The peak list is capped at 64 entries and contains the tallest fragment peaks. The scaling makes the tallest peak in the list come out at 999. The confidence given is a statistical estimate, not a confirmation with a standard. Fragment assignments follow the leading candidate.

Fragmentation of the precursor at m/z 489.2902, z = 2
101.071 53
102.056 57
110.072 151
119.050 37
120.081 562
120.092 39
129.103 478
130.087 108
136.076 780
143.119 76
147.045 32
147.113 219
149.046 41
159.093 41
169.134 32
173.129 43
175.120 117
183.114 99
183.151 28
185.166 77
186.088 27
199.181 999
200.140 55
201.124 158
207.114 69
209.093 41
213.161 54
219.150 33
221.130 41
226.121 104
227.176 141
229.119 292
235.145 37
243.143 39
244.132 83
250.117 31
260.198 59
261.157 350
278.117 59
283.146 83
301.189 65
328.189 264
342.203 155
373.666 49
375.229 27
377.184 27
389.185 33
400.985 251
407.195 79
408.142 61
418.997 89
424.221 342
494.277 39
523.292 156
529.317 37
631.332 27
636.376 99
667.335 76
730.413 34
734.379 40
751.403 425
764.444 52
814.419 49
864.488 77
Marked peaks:
147.11  y1
261.16  y2
424.22  y3
523.29  y4
636.38  y5
751.40  y6
864.49  y7
227.18  b2
342.20  b3
129.10  y1-H2O
130.09  y1-NH3
244.13  y2-NH3
407.20  y3-NH3
734.38  y6-NH3
199.18  a2
185.17  internal-IV-CO
201.12  internal-ID-CO
213.16  internal-IV
229.12  internal-ID
278.12  internal-YN
328.19  internal-DIV
377.18  internal-VYN
136.08  imm(Y)
Candidate peptides:
- LIDIVYNK, probability 99%
Modifications: none; Theoretical neutral mass: 976.5593 Da; Intensity explained: 65%; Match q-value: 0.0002; Taxon: Saccharomyces cerevisiae; Order not shown by the fragments: none

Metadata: Sample organism: Saccharomyces cerevisiae. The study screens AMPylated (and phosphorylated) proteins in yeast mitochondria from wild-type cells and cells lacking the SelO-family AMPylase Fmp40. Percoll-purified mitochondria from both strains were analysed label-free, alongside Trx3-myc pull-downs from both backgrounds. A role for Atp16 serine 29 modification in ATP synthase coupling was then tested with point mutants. Sample conditions: material: mitochondria; genotype: fmp40 deletion; method: Orbitrap Exploris 480, DDA positive mode. Proteolytic enzyme: trypsin. Tandem mass spectra were obtained by HCD.